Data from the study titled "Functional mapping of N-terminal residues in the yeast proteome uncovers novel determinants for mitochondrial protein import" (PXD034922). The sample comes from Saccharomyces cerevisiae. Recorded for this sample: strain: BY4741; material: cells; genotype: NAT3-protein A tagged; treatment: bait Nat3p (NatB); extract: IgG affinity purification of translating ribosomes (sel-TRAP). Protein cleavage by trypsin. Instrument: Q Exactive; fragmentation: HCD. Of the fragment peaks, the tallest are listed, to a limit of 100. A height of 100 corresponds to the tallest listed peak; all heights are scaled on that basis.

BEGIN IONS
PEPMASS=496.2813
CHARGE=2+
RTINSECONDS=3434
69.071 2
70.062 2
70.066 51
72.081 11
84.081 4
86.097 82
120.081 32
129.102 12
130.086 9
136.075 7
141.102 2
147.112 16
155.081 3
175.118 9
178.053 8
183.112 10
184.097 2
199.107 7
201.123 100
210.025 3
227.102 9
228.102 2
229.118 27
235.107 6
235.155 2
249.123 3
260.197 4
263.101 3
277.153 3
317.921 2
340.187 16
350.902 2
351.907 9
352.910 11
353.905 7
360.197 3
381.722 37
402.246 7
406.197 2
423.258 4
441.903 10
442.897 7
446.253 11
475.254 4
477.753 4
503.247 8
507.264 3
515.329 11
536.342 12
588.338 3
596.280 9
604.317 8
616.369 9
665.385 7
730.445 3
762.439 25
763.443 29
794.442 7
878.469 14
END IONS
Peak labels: 86.097 imm(L/I), 120.081 imm(F), 175.118 y1, 201.123 a2, 229.118 b2, 235.107 internal DF-CO, 249.123 internal FT, 263.101 internal DF, 402.246 y3, 515.329 y4, 616.369 y5, 763.443 y6, 878.469 y7
Peptide: IDFTLLNR
Estimated probability: 0.95
Other contenders: none in contention
Molecular formula: C45H74N12O13 | Intensity explained: 46% | Backbone bonds with an ion: 6 of 7 | Source protein: Pre-mRNA-splicing factor 8 (PRP8, P33334) | Residues the ladder does not order: L6-N7
Likely also present: DLPELYLK, charge 2, m/z 495.78; its peaks: 147.112 y1, 260.197 y2, 423.258 y3, 536.342 y4, 665.385 y5, 762.439 y6